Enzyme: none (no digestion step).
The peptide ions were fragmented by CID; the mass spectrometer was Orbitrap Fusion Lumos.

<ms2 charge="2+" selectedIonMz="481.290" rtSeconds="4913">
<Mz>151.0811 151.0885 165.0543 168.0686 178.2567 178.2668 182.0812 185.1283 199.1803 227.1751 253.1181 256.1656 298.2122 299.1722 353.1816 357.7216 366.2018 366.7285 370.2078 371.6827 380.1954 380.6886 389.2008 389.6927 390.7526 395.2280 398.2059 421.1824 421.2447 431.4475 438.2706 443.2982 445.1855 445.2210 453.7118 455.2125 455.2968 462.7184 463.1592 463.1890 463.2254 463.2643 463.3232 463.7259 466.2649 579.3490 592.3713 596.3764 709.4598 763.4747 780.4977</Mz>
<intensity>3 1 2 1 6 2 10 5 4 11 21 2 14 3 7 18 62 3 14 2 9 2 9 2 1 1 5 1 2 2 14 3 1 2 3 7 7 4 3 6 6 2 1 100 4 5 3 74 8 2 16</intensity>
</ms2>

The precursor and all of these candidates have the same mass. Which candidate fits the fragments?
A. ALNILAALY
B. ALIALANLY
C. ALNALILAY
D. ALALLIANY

ALNALILAY, option C. Ion types: b and y; matched: 6 for A, 4 for B, 10 for C and 4 for D.

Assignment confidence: 99%
Peak labels:
182.0812,y1
185.1283,b2
199.1803,internal-LI-CO
227.1751,internal-LI
253.1181,y2
298.2122,internal-ALI
299.1722,b3
353.1816,b4-NH3
366.2018,y3
370.2078,b4
466.2649,b5-NH3
579.3490,b6-NH3
592.3713,y5
596.3764,b6
709.4598,b7
763.4747,b8-NH3
780.4977,b8